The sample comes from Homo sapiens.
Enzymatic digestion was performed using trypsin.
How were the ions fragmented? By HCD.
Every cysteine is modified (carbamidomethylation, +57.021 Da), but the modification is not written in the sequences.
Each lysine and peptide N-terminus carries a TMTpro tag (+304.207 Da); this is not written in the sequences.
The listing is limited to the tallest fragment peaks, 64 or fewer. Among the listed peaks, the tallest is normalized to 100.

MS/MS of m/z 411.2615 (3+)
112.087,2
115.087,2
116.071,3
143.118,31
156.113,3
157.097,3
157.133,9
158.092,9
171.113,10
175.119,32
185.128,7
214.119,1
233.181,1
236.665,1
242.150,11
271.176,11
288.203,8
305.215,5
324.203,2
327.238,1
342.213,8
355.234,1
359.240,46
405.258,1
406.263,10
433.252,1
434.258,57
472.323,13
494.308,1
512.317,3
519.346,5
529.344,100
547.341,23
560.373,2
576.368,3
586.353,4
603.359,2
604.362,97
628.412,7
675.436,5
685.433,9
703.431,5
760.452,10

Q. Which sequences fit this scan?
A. ELGVGIALR
Confidence: 99%

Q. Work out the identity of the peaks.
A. 112.087 R-NH3 immonium, 143.118 internal-LG-CO, 157.097 internal-GV, 157.133 internal-IA-CO, 158.092 y1-NH3, 171.113 internal-LG, 175.119 y1, 185.128 internal-IA, 214.119 internal-GVG, 236.665 y4 2+, 242.150 internal-GIA, 271.176 y2-NH3, 288.203 y2, 305.215 whole tag, 342.213 y3-NH3, 355.234 internal-GIAL, 359.240 y3, 405.258 precursor-H2O 3+, 406.263 a1, 434.258 b1, 472.323 y4, 512.317 y5-NH3, 519.346 a2, 529.344 y5, 547.341 b2, 576.368 a3, 586.353 b3-H2O, 604.362 b3, 628.412 y6, 675.436 a4, 685.433 y7, 703.431 b4, 760.452 b5